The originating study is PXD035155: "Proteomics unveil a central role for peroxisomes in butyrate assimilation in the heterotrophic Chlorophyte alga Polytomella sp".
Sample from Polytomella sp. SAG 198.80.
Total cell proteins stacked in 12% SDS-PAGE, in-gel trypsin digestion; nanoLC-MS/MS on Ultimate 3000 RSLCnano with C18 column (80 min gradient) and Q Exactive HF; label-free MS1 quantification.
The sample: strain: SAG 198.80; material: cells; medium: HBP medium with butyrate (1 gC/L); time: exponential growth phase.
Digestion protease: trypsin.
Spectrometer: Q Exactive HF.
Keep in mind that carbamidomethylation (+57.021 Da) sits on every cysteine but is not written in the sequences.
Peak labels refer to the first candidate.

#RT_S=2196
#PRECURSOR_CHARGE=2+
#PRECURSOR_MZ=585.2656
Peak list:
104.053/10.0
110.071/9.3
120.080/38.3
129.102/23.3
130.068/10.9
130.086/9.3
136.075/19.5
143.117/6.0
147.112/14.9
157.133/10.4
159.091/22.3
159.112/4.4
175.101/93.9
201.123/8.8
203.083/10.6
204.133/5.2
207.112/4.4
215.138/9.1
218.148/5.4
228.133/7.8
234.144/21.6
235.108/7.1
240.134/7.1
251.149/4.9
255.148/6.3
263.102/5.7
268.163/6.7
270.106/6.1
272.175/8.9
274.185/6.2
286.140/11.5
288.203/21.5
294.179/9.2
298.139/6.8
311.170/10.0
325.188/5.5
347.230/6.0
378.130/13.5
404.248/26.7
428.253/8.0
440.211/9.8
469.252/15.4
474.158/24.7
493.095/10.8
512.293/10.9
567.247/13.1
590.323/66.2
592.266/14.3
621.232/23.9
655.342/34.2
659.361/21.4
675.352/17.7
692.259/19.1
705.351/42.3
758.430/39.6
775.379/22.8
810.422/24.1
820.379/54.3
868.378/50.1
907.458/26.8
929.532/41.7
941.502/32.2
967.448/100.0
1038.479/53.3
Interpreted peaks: imm(M) (104.05), imm(F) (120.08), y1-H2O (129.10), y1-NH3 (130.09), y1 (147.11), imm(W) (159.09), b2 (203.08), y2 (234.14), y3 (347.23), FDD internal (378.13), y4 (404.25), DDWG internal (474.16), y5 (590.32), y6 (705.35), y7 (820.38), y8 (967.45), y9 (1038.48)
Peptide call: MAFDDWGISK 0.99
PTMs: none
Molecular formula: C53H76N12O16S
Precursor error: -4.8 ppm
Backbone bonds with an ion: 9 of 9
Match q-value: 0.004
Protein: Enoyl reductase (ER) domain-containing protein (PPAR00522_LOCUS15430, A0A7S0VAU5)
Position in protein: 127-136
Observed mass: 1168.517 Da
Cleavage: one end was not made by the enzyme
Residues the ladder does not order: none